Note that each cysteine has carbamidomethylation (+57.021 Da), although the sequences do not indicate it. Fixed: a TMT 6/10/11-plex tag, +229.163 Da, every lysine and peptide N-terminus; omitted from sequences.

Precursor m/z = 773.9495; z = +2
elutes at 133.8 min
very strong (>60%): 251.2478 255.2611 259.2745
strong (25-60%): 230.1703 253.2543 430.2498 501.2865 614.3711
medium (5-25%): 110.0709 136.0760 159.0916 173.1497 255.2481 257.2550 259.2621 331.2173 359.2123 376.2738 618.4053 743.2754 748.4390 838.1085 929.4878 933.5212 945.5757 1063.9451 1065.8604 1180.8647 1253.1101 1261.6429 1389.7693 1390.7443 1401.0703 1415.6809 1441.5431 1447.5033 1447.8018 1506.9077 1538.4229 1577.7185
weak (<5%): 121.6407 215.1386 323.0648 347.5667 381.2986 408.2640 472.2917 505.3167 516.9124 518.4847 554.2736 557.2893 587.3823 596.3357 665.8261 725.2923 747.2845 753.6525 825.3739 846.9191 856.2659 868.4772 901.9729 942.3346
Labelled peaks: 376.2738 is y1, 505.3167 is y2, 618.4053 is y3, 933.5212 is y5, 359.2123 is b1, 430.2498 is b2, 501.2865 is b3, 614.3711 is b4, 929.4878 is b6, 331.2173 is a1, 159.0916 is immonium W, 230.1703 is intact tag
Shortlist:
#1 EAAIWELEK (very high)
Chemical formula: C66[13C]8H117N13[15N]2O20
Calculated monoisotopic mass: 1545.8808 Da
Precursor mass error: +2.3 ppm
Intensity explained: 28%
Bonds covered: 7 of 8
Protein's organism: Mytilus galloprovincialis
Precursor neutral mass: 1545.884 Da

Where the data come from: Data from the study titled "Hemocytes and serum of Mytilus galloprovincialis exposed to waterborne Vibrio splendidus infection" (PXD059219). Origin (species): Mytilus galloprovincialis. Proteolysis: trypsin. For these measurements the instrument was LTQ Orbitrap Elite.